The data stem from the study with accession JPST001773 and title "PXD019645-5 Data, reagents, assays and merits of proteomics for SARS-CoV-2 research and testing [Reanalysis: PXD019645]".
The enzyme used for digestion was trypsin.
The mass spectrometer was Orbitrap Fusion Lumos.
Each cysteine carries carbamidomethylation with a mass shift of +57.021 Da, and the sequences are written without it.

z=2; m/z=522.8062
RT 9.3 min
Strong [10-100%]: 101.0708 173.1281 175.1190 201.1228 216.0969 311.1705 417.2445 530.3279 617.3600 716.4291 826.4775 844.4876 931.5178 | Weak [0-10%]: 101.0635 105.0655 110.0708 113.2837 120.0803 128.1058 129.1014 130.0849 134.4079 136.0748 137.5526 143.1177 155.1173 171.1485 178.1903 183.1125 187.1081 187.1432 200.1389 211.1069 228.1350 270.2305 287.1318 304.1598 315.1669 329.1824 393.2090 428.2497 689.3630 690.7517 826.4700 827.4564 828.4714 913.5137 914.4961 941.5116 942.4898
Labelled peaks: 617.3600 y5, 716.4291 y6, 931.5178 y8, 844.4876 y7, 826.4775 y7-H2O, 101.0708 imm(Q), 417.2445 y3, 311.1705 b3-H2O, 173.1281 a2, 175.1190 y1, 530.3279 y4, 201.1228 b2, 216.0969 int(SQ), 827.4564 y7-NH3, 200.1389 int(QV-CO), 183.1125 b2-H2O, 304.1598 y2, 329.1824 b3, 914.4961 y8-NH3, 913.5137 y8-H2O, 315.1669 int(SQV), 187.1081 int(VS), 287.1318 y2-NH3, 228.1350 int(QV), 428.2497 b4
Shortlist: {"LSQVSLLER": "99%"}
Modifications: none | Molecular formula: C45H81N13O15 | Calculated monoisotopic mass: 1043.5975 Da | Precursor mass error: +0.3 ppm | Intensity explained: 89% | Backbone bonds with an ion: 8 of 8 | Measured neutral mass: 1043.598 Da | Residues the ladder does not order: none